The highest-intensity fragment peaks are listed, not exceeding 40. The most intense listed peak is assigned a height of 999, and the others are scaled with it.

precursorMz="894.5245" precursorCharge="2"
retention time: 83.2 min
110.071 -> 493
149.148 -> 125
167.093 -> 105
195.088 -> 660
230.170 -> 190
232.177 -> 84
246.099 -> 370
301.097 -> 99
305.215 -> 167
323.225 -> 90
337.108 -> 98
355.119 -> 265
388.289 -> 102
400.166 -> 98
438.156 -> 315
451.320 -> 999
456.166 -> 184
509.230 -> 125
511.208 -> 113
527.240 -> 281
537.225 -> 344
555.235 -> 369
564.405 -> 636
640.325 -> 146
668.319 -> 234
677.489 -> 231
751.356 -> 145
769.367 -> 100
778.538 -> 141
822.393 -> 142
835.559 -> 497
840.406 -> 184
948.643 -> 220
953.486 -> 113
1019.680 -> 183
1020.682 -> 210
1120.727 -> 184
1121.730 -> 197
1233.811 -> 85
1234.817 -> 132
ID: HGC(+57.02)TVLTALGTILK(+304.21) (0.99)
Modified residues: carbamidomethylation on C3 and a TMTpro tag on K14; Molecular formula: C73[13C]7H139N19[15N]2O22S; Monoisotopic mass: 1787.0300 Da; Error: +2.5 ppm; Explained intensity: 84%; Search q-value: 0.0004; Species: Mus musculus
Peak identities: {"110.07": "Imm-H", "167.09": "a(2)", "195.09": "b(2)", "305.22": "intact tag", "337.11": "b(3)-H2O", "355.12": "b(3)", "438.16": "b(4)-H2O", "451.32": "y(1)", "456.17": "b(4)", "527.24": "a(5)", "537.23": "b(5)-H2O", "555.24": "b(5)", "564.41": "y(2)", "640.33": "a(6)", "668.32": "b(6)", "677.49": "y(3)", "751.36": "b(7)-H2O", "769.37": "b(7)", "778.54": "y(4)", "822.39": "b(8)-H2O", "835.56": "y(5)", "840.41": "b(8)", "948.64": "y(6)", "953.49": "b(9)", "1019.68": "y(7)", "1020.68": "y(7) 13C", "1120.73": "y(8)", "1121.73": "y(8) 13C", "1233.81": "y(9)"}

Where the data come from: The biological material was derived from Mus musculus. The sample: material: heart. Digestion protease: trypsin. Run on Orbitrap Fusion Lumos, fragmented with HCD.